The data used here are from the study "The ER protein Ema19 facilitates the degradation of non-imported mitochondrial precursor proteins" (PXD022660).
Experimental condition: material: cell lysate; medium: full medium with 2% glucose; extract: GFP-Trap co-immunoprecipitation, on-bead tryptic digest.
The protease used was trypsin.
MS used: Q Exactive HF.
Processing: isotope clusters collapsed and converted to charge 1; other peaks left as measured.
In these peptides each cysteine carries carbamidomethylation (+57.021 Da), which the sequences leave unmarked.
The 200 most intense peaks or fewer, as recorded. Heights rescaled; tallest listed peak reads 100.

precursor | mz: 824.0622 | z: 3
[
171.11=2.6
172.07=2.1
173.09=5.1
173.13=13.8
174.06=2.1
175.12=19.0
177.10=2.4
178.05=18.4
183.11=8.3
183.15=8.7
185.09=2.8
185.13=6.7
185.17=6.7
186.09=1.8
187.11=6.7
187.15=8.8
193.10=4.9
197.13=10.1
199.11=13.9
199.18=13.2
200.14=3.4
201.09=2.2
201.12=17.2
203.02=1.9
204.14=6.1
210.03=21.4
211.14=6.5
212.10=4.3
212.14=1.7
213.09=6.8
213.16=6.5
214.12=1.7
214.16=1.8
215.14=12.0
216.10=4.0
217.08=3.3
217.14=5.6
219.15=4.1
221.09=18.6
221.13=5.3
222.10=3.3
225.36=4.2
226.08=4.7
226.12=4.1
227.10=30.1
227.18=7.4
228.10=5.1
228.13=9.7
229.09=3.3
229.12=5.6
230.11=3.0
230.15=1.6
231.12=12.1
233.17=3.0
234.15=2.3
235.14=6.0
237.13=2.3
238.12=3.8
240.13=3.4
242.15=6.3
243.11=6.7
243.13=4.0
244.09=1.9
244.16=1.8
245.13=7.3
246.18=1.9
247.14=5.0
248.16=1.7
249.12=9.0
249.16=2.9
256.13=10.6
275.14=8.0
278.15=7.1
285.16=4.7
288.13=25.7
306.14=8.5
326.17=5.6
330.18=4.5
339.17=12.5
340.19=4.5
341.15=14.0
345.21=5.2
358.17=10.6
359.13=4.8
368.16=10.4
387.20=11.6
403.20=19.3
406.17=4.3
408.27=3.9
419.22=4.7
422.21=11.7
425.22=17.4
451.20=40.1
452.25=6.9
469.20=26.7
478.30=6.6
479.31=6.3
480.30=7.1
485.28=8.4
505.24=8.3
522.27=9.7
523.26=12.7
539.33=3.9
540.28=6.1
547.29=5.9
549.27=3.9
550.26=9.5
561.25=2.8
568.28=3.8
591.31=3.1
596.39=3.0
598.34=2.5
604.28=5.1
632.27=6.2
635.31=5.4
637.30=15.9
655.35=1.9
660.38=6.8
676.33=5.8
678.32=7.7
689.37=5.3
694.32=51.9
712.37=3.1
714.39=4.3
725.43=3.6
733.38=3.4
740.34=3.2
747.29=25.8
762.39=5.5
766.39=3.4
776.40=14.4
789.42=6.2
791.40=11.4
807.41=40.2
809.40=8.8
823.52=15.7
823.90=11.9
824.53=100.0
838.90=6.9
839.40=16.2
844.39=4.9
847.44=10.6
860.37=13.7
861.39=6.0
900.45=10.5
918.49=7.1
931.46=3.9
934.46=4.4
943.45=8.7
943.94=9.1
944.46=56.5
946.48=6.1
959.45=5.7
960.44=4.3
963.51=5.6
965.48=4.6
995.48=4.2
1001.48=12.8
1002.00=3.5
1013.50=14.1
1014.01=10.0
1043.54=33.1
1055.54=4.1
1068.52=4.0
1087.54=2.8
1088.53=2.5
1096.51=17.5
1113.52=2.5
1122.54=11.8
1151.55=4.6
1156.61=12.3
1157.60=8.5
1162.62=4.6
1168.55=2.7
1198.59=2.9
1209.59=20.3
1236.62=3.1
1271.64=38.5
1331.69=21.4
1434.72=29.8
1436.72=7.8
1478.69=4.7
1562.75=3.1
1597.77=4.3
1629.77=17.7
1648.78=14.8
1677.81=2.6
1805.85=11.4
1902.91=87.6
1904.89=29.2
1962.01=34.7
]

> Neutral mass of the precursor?
Mass (neutral) 2469.165 Da, computed as (m/z − 1.00728) × 3.

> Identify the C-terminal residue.
Residue: lysine (K).

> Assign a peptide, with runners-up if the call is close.
YGFTVPENQYDIVHLGPDFMK (confidence 0.99)

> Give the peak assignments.
y2 at 278.15; y3 at 425.22; y5 at 637.30; y6 at 694.32; y7 at 807.41; y8 at 944.46; y9 at 1043.54; y9++ at 522.27; y10 at 1156.61; y11 at 1271.64; y12 at 1434.72; y13 at 1562.75; y14++ at 838.90; y15 at 1805.85; y16 at 1902.91; y17++ at 1001.48; b2 at 221.09; b3 at 368.16; b4 at 469.20; b5 at 568.28; y16-NH3++ at 943.45; b4-H2O at 451.20; b5-H2O at 550.26; a2 at 193.10; a5 at 540.28; internal GFT-H2O at 288.13; internal GFT at 306.14; internal VPE at 326.17; internal PEN at 341.15; internal NQY at 406.17; internal PENQY at 632.27; internal PENQYD at 747.29; b2 isotope at 222.10; y16-NH3++ isotope at 943.94

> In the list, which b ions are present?
b2, b3, b4 and b5.

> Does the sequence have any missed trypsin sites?
No, none.

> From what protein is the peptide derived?
Ribosomal lysine N-methyltransferase 3 (RKM3, P38222, Saccharomyces cerevisiae), residues 346 to 366.

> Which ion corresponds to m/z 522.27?
m/z 522.27 corresponds to y9++, i.e. the last 9 residues (VHLGPDFMK), charge 2+.